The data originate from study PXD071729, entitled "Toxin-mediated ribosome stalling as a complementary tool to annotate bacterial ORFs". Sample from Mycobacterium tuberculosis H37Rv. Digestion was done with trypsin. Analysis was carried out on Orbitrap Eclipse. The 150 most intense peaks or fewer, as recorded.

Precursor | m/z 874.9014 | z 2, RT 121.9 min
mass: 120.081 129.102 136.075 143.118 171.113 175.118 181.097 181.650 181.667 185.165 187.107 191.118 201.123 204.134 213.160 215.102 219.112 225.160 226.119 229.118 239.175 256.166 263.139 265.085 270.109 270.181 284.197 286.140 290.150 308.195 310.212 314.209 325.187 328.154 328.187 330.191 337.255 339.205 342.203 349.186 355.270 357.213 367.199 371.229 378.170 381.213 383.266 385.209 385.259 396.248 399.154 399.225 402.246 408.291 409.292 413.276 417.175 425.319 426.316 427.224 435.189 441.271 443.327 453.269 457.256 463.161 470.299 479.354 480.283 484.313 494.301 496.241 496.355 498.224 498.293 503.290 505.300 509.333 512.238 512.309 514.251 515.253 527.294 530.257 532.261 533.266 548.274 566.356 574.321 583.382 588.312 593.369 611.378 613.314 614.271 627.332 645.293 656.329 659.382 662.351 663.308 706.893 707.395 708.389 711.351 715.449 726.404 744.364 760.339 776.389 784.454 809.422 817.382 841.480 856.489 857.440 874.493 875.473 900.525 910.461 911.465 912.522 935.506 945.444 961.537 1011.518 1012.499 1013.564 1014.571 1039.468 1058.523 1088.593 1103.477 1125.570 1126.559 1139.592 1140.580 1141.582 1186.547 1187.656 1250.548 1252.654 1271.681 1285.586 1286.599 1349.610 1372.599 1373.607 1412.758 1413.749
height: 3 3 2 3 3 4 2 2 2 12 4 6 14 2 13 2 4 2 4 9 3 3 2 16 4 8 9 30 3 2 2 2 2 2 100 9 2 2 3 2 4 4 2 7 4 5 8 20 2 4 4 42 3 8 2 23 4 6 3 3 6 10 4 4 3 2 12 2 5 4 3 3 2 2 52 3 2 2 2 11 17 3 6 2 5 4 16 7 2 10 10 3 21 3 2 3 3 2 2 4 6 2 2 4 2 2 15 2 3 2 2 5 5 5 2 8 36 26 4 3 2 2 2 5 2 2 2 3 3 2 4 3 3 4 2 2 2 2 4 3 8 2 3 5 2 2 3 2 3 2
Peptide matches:
1) AFASSC(cam)NTTFAELSSR - probable, 90%
Modified residues: carbamidomethylation on C6 | Chemical formula: C73H113N21O27S | Theoretical neutral mass: 1747.7835 Da | Precursor error: +2.7 ppm | From protein: Possible penicillin-binding lipoprotein (Rv2864c, O33346) | Species: Mycobacterium tuberculosis | Order not fixed by the main ion series: A1-F2, A11-L13
Labelled peaks: a2 at 191.118, y11 at 1285.586, y7 at 809.422, y10 at 1125.570, y1 at 175.118, b2 at 219.112, y6 at 662.351, y12 at 1372.599, y8 at 910.461, imm. F at 120.081, b3 at 290.150, y3 at 349.186, y9 at 1011.518, y12 M+1 at 1373.607, y8 M+1 at 911.465, y11 M+1 at 1286.599
Likely interfering peptide: DVDSIYSSPMAADQQTAGPLAGELGK [z=3] - y2 at 204.134, b2 at 215.102, y6 at 574.321, y8 at 784.454, y9 at 841.480, y10 at 912.522, y11 at 1013.564